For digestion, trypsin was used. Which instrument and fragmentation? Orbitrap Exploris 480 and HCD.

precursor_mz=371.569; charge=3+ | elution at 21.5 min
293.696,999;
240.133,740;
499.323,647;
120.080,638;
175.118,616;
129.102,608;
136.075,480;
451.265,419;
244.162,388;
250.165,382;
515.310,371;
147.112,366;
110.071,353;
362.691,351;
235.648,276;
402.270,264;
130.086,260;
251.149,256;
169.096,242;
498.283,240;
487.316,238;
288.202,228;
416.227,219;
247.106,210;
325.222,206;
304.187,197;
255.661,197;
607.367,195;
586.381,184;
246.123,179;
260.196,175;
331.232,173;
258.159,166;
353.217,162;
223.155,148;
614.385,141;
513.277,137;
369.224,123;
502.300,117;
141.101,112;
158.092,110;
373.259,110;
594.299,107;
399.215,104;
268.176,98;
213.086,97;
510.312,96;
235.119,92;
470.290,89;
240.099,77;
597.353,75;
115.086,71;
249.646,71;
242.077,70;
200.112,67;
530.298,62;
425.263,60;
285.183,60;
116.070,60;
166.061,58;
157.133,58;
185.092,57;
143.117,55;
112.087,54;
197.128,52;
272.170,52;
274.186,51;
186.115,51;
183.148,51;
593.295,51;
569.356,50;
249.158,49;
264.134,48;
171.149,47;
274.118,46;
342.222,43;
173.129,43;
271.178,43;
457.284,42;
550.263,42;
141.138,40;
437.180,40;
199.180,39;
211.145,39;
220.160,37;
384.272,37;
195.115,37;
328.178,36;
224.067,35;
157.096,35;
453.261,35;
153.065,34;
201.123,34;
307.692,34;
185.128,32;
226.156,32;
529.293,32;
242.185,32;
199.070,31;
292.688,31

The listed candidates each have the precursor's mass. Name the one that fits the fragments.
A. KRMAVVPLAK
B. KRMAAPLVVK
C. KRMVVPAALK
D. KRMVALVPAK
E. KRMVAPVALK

Candidate C. b and y ions matched in the spectrum: 2 for A, 2 for B, 9 for C, 3 for D and 5 for E.

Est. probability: 99%
Annotation: 112.087 = imm R-NH3, 129.102 = y1-H2O, 130.086 = y1-NH3, 147.112 = y1, 200.112 = b3-NH3++, 240.133 = PAA internal, 242.185 = y2-H2O, 249.646 = b4-NH3++, 250.165 = y5++, 258.159 = b4++, 260.196 = y2, 268.176 = b2-NH3, 307.692 = b5++, 331.232 = y3, 353.217 = PAAL internal, 399.215 = b3-NH3, 402.270 = y4, 487.316 = a4, 498.283 = b4-NH3, 499.323 = y5, 515.310 = b4, 597.353 = b5-NH3